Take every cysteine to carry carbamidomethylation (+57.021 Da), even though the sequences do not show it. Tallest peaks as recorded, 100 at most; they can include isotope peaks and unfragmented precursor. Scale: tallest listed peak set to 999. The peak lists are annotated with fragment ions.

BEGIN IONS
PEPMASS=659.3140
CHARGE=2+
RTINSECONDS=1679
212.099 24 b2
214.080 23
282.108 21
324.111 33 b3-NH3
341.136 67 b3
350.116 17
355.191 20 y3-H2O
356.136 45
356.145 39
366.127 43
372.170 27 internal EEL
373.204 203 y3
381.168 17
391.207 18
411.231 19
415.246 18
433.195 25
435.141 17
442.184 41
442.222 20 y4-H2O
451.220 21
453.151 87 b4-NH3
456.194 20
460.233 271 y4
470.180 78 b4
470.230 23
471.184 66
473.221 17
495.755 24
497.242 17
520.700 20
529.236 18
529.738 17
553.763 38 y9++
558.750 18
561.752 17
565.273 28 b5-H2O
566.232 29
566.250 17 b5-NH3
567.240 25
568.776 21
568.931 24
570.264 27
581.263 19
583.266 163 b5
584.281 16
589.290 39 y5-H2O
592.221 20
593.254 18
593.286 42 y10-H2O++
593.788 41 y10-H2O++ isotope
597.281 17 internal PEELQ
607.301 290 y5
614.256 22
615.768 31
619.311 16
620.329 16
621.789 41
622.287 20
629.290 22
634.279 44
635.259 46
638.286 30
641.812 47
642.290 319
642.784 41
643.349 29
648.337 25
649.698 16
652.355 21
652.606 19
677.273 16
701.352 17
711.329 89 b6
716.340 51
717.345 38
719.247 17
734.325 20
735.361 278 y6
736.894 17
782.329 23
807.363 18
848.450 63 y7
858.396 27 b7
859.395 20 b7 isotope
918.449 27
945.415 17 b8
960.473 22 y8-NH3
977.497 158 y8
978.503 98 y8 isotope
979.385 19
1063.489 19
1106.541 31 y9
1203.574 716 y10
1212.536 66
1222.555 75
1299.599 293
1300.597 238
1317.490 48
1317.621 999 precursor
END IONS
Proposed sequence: NPEELQFSPEK - high, 99%
Chemical formula: C58H88N14O21
Calculated monoisotopic mass: 1316.6248 Da
Error: -8.6 ppm
Bond coverage: 8 of 10
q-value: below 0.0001
Order taken from the database: P9-K11

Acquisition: Digestion of the proteins employed trypsin.